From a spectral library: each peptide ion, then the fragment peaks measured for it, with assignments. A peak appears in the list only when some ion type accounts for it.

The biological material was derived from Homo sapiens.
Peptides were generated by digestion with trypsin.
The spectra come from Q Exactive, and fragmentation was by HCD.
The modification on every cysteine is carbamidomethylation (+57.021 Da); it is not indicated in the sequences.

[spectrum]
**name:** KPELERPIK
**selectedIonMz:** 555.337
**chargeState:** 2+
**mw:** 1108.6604
       m/z          I        Ion
================================
    84.081       1000  Imm-K-NH3
   129.102        631     y1-H2O
   981.571        376         y8
    86.097        375    Imm-L/I
   491.289        193       y8++
   147.113        132         y1
   884.518        128         y7
   755.476        102         y6
    84.045         93  Imm-E-H2O
   130.086         88     y1-NH3
   101.108         88         a1
   226.154         71         b2
   102.055         63      Imm-E
   546.827         59 precursor-NH3++
   642.390         37         y5
   112.087         36  Imm-R-NH3
   513.352         33         y4
   625.328         31 PELER internal
   546.336         30 precursor-H2O++
   209.127         30     b2-NH3
Probability: 0.99

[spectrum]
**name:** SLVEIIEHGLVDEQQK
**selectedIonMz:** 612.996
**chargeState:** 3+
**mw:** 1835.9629
       m/z          I        Ion
================================
   173.128       1000         a2
   201.123        479         b2
   229.118        242 VE internal
   199.180        175 II-CO internal
   129.102        165     y1-H2O
   916.474        155         y8
   215.139        115 EI-CO internal
   258.145        100     y2-NH3
   227.175         98 II internal
   243.133         97 EI internal
   147.112         78         y1
   647.295         78         y5
  1053.525         76         y9
   527.272         74       y9++
   342.204         73 LVE internal
   130.086         70     y1-NH3
   532.272         62         y4
   275.170         54         y2
   183.113         49     b2-H2O
   746.370         47         y6
   704.874         47      y12++
  1182.572         43        y10
   760.393         40  y13-H2O++
Probability: 0.99